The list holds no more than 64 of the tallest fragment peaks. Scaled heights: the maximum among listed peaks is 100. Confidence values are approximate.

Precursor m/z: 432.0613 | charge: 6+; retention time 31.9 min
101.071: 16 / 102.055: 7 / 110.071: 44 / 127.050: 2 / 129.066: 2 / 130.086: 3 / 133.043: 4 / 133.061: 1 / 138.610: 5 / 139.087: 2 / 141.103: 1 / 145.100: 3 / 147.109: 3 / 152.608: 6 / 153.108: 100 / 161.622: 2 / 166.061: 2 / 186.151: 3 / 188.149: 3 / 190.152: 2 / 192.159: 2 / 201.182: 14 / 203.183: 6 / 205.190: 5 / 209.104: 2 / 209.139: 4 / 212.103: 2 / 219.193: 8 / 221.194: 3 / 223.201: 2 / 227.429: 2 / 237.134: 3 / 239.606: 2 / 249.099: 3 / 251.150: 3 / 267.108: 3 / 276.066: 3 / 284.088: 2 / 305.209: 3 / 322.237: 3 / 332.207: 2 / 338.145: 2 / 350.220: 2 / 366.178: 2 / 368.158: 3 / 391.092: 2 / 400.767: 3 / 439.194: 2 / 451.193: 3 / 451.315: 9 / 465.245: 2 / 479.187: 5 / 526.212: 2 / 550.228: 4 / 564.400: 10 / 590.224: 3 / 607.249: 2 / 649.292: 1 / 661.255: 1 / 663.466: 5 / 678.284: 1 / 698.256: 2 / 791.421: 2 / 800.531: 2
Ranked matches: {"(+304.21)-QQTEHAVEGDC(+57.02)DIHVLK(+304.21)": "probable"}
Modifications: an iTRAQ 8-plex tag on the N-terminus, carbamidomethylation on C11 and an iTRAQ 8-plex tag on K17
Molecular formula: C96[13C]14H179N31[15N]2O36S
Calculated mass: 2586.3322 Da
Bonds covered: 6 of 16
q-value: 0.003
Source protein: Alpha-2-HS-glycoprotein (AHSG, A0A452FH78)
Protein positions: 104-120
Protein's organism: Capra hircus
Order not fixed by the main ion series: Q1-E4, H5-D12
Peaks accounted for: [(451.315, "y1 +K(+304.21)"), (564.400, "y2 +L"), (663.466, "y3 +V"), (800.531, "y4 +H"), (400.767, "y4²⁺"), (305.209, "y5³⁺ +I"), (791.421, "b4"), (338.145, "internal-EHA"), (350.220, "internal-IHV"), (366.178, "internal-DIH"), (368.158, "internal-TEH"), (391.092, "internal-DC(+57.02)D"), (439.194, "internal-TEHA"), (465.245, "internal-DIHV"), (101.071, "immonium Q"), (102.055, "immonium E"), (110.071, "immonium H"), (133.043, "immonium C(cam)")]

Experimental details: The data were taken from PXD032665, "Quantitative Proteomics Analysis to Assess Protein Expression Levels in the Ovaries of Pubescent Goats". The sample was taken from Capra hircus. The study compares ovarian protein abundance between prepubertal and pubertal goats of an indigenous breed to find proteins linked to puberty onset. Left ovaries from three prepubertal and three pubertal goats were labelled with iTRAQ, pooled and analysed together by LC-MS/MS. Conditions of this sample: strain: Anhui white goat; material: ovary; itraq mix: prepubertal and pubertal ovaries. Proteolysis: trypsin. Acquisition was done on Q Exactive HF.